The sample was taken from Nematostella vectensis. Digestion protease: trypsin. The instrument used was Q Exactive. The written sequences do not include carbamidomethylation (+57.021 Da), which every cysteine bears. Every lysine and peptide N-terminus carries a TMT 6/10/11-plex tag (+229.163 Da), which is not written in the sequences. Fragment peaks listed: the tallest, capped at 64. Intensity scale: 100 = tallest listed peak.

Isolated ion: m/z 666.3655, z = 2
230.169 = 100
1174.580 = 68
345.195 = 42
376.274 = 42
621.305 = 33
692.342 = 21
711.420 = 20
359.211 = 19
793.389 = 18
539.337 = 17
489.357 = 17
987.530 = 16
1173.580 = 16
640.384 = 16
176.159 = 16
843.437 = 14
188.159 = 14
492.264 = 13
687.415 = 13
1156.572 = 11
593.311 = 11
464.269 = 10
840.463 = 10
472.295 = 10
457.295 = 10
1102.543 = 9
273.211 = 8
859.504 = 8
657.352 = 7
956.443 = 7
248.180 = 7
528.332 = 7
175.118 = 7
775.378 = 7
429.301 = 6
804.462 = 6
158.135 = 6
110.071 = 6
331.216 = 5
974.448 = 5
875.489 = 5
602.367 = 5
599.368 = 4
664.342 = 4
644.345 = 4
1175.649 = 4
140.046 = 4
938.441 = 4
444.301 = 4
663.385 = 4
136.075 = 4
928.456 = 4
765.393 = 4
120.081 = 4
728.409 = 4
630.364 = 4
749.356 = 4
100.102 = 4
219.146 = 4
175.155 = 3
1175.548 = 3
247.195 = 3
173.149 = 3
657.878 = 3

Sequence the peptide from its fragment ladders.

The precursor is at m/z 666.3655, its charge is 2+, and its neutral mass is 1330.716 Da.

y series (read from the C-terminus; start 19.018, water plus a proton):
y1 376.274: +357.256 = K(+229.16)
y2 539.337: +163.063 = Y
y3 640.384: +101.047 = T
y4 711.420: +71.036 = A
y5 840.463: +129.043 = E
y6 987.530: +147.067 = F
Beyond the last y ion, up to the whole peptide (MH+): 344.19 = D with the terminal +229.16

b series, N-terminal end first, starting from the mass of a proton (1.007):
b1 345.195: +344.188 = D with the terminal +229.16
b2 492.264: +147.069 = F
b3 621.305: +129.041 = E
b4 692.342: +71.037 = A
b5 793.389: +101.047 = T
b6 956.443: +163.054 = Y
Delta mass, final b ion to full peptide (MH+ minus water): 357.27 = K(+229.16)

The matching peptide is DFEATYK; 1330.717 Da is its calculated mass.

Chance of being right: 99%
Identified fragments: 120.081 imm(F), 136.075 imm(Y), 230.169 intact tag, 345.195 b1, 376.274 y1, 464.269 a2, 492.264 b2, 539.337 y2, 593.311 a3, 621.305 b3, 640.384 y3, 657.352 precursor-18^2, 664.342 a4, 692.342 b4, 711.420 y4, 765.393 a5, 775.378 b5-18, 793.389 b5, 840.463 y5, 928.456 a6, 938.441 b6-18, 956.443 b6, 987.530 y6